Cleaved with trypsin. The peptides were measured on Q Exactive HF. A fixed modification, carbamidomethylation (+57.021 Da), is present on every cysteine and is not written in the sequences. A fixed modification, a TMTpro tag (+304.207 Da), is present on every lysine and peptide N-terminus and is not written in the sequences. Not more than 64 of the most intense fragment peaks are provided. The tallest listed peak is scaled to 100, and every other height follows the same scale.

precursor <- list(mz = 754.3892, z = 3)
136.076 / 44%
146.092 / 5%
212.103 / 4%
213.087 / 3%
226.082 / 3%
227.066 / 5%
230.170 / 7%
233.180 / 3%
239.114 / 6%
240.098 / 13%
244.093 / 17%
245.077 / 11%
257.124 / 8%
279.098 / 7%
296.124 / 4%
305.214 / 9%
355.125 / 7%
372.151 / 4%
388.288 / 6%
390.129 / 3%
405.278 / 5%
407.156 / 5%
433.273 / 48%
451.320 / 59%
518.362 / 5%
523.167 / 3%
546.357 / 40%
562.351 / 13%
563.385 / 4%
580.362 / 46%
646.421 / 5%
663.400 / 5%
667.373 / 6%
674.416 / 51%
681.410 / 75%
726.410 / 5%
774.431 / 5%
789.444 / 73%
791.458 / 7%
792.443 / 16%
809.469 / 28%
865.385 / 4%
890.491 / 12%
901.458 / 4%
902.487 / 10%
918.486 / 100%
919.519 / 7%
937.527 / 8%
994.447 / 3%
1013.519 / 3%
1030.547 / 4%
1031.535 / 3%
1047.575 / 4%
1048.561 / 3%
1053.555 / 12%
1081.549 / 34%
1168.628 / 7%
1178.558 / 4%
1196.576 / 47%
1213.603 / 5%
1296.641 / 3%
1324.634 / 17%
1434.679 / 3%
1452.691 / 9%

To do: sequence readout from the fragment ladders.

The 3+ precursor at m/z 754.3892 corresponds to a neutral mass of 2260.146 Da.

y-ion ladder, read starting at the C-terminus, from H2O plus a proton (19.018):
y1 451.320: +432.302 = K(+304.21)
y2 580.362: +129.042 = E
y3 681.410: +101.048 = T
y4 809.469: +128.059 = Q
y5 937.527: +128.058 = Q
Interval from the last y ion to the full peptide (MH+): 1323.63 = an unread stretch

b ladder, starting at 1.007 for a proton, read from the N-terminus:
b1 433.273: +432.266 = Q with the terminal +304.21
b2 546.357: +113.084 = L/I
b3 674.416: +128.059 = Q
b4 789.444: +115.028 = D
b5 918.486: +129.042 = E
b6 1081.549: +163.063 = Y
b7 1196.576: +115.027 = D
b8 1324.634: +128.058 = Q
b9 1452.691: +128.057 = Q

Sequence matched: QLQDEYDQQQTEK (theoretical mass 2260.147 Da). The mass differences alone cannot distinguish L from I.

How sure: 99%
Assigned peaks: {"136.076": "immonium Y", "227.066": "internal DE-H2O", "244.093": "internal QD", "245.077": "internal DE", "257.124": "internal QQ", "279.098": "internal YD", "305.214": "cleaved tag", "372.151": "internal DQQ", "405.278": "a1", "407.156": "internal YDQ", "433.273": "b1", "451.320": "y1", "518.362": "a2", "523.167": "internal DEYD", "546.357": "b2", "562.351": "y2-H2O", "580.362": "y2", "646.421": "a3", "663.400": "y3-H2O", "674.416": "b3", "681.410": "y3", "789.444": "b4", "791.458": "y4-H2O", "792.443": "y4-NH3", "809.469": "y4", "890.491": "a5", "901.458": "b5-NH3", "918.486": "b5", "919.519": "y5-H2O", "937.527": "y5", "1047.575": "y6-H2O", "1048.561": "y6-NH3", "1053.555": "a6", "1081.549": "b6", "1178.558": "b7-H2O", "1196.576": "b7", "1296.641": "a8", "1324.634": "b8", "1434.679": "b9-H2O", "1452.691": "b9"}